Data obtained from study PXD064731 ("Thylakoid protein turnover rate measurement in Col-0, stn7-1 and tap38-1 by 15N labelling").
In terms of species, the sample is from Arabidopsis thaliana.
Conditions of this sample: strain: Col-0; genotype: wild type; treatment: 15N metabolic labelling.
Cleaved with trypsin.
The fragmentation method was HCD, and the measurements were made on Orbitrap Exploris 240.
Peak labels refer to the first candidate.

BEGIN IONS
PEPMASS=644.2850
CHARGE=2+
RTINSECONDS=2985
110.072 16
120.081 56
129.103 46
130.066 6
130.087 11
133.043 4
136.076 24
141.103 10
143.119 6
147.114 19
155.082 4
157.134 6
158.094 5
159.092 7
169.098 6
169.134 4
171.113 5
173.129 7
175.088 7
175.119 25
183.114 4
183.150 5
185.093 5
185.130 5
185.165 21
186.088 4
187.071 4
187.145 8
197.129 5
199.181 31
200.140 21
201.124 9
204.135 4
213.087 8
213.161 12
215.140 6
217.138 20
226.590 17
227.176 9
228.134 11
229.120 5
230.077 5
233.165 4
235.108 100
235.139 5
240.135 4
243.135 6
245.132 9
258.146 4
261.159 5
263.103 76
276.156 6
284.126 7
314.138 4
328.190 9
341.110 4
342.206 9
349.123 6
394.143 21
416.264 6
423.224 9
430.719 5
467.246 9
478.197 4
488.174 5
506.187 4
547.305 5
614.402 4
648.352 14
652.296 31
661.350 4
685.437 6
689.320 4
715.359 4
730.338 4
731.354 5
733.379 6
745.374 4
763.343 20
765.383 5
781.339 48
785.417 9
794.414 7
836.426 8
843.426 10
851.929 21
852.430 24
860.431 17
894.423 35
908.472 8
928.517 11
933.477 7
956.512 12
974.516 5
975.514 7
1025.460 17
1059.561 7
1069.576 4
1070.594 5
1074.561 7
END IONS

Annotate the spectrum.
120.081 [imm. F], 129.103 [y1-H2O], 130.087 [y1-NH3], 147.114 [y1], 230.077 [int(GGD)], 235.108 [a2], 258.146 [y2-H2O], 263.103 [b2], 276.156 [y2], 394.143 [b3], 423.224 [y3], 652.296 [y6], 781.339 [y7], 894.423 [y8], 1025.460 [y9]

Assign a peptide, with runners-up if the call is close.
1. DFMIQ[Deamidated]GGDFEK	confident

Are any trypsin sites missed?
No.

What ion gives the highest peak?
m/z 235.108: a2, the first 2 residues (DF), charge 1+, minus CO.

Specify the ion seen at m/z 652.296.
The ion observed at m/z 652.296 is y6. It represents the last 6 residues (GGDFEK), charge 1+.